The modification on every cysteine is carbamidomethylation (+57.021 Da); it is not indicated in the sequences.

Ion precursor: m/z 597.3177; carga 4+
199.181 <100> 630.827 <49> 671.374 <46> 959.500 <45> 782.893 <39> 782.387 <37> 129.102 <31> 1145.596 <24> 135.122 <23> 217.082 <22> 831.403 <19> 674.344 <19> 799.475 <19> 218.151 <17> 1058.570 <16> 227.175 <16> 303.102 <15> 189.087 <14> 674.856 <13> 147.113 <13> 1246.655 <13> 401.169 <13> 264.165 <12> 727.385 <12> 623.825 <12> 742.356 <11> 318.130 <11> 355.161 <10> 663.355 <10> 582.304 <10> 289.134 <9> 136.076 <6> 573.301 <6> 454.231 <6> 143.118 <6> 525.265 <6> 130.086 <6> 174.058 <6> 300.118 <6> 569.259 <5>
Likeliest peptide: PLETRLISETTSVCKPEQVAK
Match confidence: probable
Chemical formula: C102H176N28O35S; Source protein: 3-ketodihydrosphingosine reductase (KDSR, Q06136); Location: 232-252; Organism: Homo sapiens; Residues the ladder does not order: P1-I7, S8-E9, P16-V19
Identified fragments: y1-18 = 129.10; y1-17 = 130.09; y1 = 147.11; y2 = 218.15; int SET-18 = 300.12; int SET = 318.13; int PEQ = 355.16; int PEQV = 454.23; int PEQVA = 525.27; y10^2 = 573.30; y11^2 = 623.83; y6 = 671.37; y12^2 = 674.34; y14^2 = 782.39; y14^2 isotope = 782.89; y7 = 799.48; y8 = 959.50; y9 = 1058.57; y10 = 1145.60; y11 = 1246.66

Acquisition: The sample derives from Homo sapiens. Sample conditions: strain: HCA2-hTert; material: primary fibroblasts; genotype: ATG5 knockout; treatment: heavy SILAC labeling (13C6 Arg, 13C6 Lys); time: 4 days of labeling; medium: SILAC MEM with 15% dialyzed FBS; setting: confluent quiescent culture. Proteins were cut into peptides with trypsin. Fragmentation = HCD.